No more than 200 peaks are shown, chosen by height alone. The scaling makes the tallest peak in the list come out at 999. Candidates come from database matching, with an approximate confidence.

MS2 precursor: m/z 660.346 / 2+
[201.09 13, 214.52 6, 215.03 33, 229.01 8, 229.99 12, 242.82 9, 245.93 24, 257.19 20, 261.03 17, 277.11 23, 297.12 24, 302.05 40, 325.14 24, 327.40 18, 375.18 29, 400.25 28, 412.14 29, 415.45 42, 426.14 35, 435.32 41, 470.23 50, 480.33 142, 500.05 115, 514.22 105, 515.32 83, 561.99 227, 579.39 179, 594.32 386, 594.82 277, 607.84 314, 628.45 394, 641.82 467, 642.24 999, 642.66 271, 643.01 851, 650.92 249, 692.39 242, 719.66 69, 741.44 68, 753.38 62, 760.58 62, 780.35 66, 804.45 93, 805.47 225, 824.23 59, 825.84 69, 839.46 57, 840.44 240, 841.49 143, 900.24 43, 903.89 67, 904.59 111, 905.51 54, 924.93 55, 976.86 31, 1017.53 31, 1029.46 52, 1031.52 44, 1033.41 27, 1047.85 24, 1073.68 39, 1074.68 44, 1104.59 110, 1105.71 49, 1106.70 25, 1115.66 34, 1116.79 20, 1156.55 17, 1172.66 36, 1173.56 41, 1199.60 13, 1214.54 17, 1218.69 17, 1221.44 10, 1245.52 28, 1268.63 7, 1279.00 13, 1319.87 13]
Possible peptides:
- VEDGNILVFQVS	99%
Theoretical neutral mass: 1318.6769 Da
Share of listed intensity explained: 22%
Backbone bonds with an ion: 5 of 11
Protein: Large ribosomal subunit protein uL23 (RPL25, P04456)
Location: 76-87
Organism: Saccharomyces cerevisiae
Peak assignments: {"480.33": "y4", "579.39": "y5", "692.39": "y6", "805.47": "y7", "628.45": "b6", "741.44": "b7", "840.44": "b8", "1115.66": "b10", "1073.68": "y10-H2O", "1074.68": "y10-NH3", "841.49": "b8 isotope", "1116.79": "b10 isotope"}

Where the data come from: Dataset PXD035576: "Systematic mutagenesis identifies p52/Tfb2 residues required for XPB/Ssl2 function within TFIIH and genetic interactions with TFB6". The analysed material came from Saccharomyces cerevisiae. Experimental condition: material: Rad3-protein A immunoprecipitate (TFIIH) from whole-cell extract; medium: CSM minus leucine; extract: IgG pull-down, TEV elution, trypsin digest. The protease used was trypsin. Measurements were performed with Orbitrap Eclipse as the instrument. Fragments were measured at unit resolution, so match them within 0.5 m/z.